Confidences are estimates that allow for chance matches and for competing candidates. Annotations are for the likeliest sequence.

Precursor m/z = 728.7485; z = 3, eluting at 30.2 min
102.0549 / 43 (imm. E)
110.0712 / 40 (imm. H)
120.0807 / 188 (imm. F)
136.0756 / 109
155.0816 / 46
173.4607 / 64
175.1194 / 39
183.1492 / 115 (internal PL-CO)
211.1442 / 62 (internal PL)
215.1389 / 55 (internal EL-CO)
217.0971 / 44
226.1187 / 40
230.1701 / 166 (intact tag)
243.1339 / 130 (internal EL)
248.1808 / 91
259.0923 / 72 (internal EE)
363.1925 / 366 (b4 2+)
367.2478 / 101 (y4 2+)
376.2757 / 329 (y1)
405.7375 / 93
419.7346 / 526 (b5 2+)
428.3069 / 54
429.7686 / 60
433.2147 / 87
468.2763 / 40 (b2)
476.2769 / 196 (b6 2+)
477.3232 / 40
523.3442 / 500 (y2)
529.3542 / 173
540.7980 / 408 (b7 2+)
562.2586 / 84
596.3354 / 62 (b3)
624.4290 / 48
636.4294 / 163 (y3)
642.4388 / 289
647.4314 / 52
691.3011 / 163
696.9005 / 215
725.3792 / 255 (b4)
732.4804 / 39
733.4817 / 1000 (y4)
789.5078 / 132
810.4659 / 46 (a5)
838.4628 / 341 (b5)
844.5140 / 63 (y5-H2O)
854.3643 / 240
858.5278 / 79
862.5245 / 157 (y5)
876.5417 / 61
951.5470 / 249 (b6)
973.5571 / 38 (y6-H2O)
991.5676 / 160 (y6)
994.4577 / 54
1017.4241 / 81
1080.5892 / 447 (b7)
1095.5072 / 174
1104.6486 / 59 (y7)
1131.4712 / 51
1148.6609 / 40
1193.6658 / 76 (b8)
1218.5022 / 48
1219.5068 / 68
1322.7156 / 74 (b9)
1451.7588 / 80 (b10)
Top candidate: [+229.1629]-HTQELLEIEEPLFK[+229.1629] (firm)
Calculated mass: 2183.2244 Da
Mass error: -0.3 ppm
Bond coverage: 12 of 13
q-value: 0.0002
Taxon: Homo sapiens

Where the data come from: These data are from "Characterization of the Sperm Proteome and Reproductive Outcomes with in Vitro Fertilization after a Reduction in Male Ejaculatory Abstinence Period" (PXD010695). Sample organism: Homo sapiens. Conditions of this sample: material: sperm from semen; clinical group: normal. Enzymatic digestion was performed using trypsin. Run on Orbitrap Fusion, fragmented with HCD.